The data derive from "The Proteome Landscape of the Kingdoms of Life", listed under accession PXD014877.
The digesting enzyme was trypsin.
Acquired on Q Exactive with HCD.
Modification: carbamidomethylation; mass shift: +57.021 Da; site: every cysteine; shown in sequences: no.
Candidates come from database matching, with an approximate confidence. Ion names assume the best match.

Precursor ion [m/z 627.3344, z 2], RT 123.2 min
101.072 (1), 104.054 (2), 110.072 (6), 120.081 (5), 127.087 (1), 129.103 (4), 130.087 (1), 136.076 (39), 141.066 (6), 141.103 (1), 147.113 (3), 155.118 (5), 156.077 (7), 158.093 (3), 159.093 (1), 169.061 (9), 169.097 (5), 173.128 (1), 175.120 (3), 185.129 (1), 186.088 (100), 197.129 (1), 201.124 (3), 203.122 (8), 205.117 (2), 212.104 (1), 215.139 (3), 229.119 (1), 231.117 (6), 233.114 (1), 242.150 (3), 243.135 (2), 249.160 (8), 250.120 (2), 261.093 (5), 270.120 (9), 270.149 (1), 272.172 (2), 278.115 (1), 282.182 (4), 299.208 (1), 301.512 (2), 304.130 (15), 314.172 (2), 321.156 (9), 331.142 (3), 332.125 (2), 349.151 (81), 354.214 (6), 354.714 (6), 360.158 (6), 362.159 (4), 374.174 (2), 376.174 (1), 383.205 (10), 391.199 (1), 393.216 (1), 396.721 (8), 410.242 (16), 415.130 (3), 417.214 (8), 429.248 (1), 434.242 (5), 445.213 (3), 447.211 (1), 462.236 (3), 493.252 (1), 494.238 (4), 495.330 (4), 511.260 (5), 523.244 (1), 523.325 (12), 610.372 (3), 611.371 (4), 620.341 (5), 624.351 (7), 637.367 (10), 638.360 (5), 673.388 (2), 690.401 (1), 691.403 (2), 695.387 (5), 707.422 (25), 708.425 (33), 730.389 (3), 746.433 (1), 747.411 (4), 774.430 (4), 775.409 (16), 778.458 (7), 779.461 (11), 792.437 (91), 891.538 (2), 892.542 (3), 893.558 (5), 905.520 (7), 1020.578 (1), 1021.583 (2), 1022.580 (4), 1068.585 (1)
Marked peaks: 156.08 y(1), 270.12 y(2), 383.21 y(3), 511.26 y(4), 624.35 y(5), 695.39 y(6), 792.44 y(7), 396.72 y(7)^2+, 905.52 y(8), 1068.59 y(9), 186.09 b(2), 349.15 b(3), 462.24 b(4), 493.25 y(4)-H2O, 494.24 y(4)-NH3, 775.41 y(7)-NH3, 169.06 b(2)-NH3, 331.14 b(3)-H2O, 332.13 b(3)-NH3, 445.21 b(4)-NH3, 158.09 a(2), 321.16 a(3), 434.24 a(4), 141.10 PA-CO internal, 169.10 PA internal, 185.13 AL internal, 242.15 LQ internal, 250.12 NY-CO internal, 278.12 NY internal, 282.18 IPA internal, 391.20 NYI internal, 410.24 PALQ internal, 523.33 PALQL internal, 637.37 PALQLN internal, 101.07 Q immonium, 110.07 H immonium, 136.08 Y immonium
ID: ANYIPALQLNH
Probability correct: 0.99
Modifications: none; Calculated mass: 1252.6564 Da; Intensity explained: 64%; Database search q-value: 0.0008; From protein: AT-hook containing transcription factor 1 (AHCTF1, A0A8V0Y5R2); Termini: one end was not made by the enzyme